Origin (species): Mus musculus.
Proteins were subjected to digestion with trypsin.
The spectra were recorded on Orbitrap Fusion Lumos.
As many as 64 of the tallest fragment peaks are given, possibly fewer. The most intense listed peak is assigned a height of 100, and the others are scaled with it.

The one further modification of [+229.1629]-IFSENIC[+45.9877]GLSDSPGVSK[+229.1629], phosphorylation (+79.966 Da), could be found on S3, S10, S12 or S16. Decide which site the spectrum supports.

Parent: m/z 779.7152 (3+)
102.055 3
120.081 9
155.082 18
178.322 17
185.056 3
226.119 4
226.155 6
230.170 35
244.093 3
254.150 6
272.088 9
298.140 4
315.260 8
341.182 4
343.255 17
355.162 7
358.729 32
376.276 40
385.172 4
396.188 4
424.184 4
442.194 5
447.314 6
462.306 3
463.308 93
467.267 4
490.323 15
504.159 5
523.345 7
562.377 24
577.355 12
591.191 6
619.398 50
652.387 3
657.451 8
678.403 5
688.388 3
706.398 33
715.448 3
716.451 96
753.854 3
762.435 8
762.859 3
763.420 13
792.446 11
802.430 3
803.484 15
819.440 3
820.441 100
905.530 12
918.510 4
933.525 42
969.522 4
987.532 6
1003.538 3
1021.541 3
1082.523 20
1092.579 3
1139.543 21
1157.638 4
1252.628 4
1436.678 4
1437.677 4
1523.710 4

It sits on S10: [+229.1629]-IFSENIC[+45.9877]GLS[+79.9663]DSPGVSK[+229.1629]. The fragment evidence, y6 at 803.484 and y7 at 918.510, agrees with S10 but not with S12. The observation of y2 at 463.308, y4 at 619.398 and y5 at 716.451 is consistent with S10 and inconsistent with S16. The observation of b4 at 706.398, b5 at 820.441 and b6 at 933.525 is consistent with S10 and inconsistent with S3.

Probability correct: 0.99
Ions assigned: 820.441 is b5, 716.451 is y5, 463.308 is y2, 619.398 is y4, 933.525 is b6, 376.276 is y1, 230.170 is tag ion, 706.398 is b4, 358.729 is y5++, 562.377 is y3, 1139.543 is b8, 1082.523 is b7, 155.082 is PG internal, 343.255 is b1, 803.484 is y6, 490.323 is b2, 577.355 is b3, 905.530 is a6, 792.446 is a5, 120.081 is immonium F, 315.260 is a1, 254.150 is PGV internal, 987.532 is y8-H3PO4, 678.403 is a4, 1437.677 is b11-H3PO4 13C, 1252.628 is b9, 1157.638 is y10-H3PO4, 1523.710 is b12-H3PO4, 918.510 is y7, 341.182 is SPGV internal, 1436.678 is b11-H3PO4, 244.093 is EN internal, 802.430 is b5-H2O, 688.388 is b4-H2O, 102.055 is immonium E